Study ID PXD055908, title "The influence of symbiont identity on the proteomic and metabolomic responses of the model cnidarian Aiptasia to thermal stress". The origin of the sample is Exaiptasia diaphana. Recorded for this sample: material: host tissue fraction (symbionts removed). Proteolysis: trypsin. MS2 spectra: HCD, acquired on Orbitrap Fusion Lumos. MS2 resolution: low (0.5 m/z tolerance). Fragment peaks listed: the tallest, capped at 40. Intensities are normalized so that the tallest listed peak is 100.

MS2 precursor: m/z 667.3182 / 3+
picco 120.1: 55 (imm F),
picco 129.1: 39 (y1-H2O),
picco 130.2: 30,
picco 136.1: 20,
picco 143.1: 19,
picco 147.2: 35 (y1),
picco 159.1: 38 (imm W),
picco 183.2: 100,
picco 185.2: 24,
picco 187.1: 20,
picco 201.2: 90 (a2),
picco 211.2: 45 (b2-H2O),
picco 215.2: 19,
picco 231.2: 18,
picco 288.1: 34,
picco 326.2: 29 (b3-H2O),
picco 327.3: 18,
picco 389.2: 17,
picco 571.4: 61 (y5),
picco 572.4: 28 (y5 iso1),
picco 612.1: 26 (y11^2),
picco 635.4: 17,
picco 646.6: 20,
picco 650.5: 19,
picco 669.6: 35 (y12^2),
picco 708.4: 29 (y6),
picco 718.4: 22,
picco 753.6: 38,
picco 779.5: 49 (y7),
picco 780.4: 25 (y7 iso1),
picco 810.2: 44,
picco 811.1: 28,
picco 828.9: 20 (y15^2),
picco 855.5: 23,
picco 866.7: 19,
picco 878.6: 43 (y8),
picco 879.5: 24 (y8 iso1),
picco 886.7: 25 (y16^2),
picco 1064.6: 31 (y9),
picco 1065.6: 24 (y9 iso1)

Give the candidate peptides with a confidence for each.
EVDDGFDGTWVAHPDLVK (99%)

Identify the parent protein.
Malate synthase (A0A913XKK7), residues 353 to 370.

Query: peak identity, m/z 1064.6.
For m/z 1064.6, the assignment is y9: the last 9 residues (WVAHPDLVK), charge 1+.

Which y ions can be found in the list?
y1, y5, y6, y7, y8, y9, y11, y12, y15 and y16.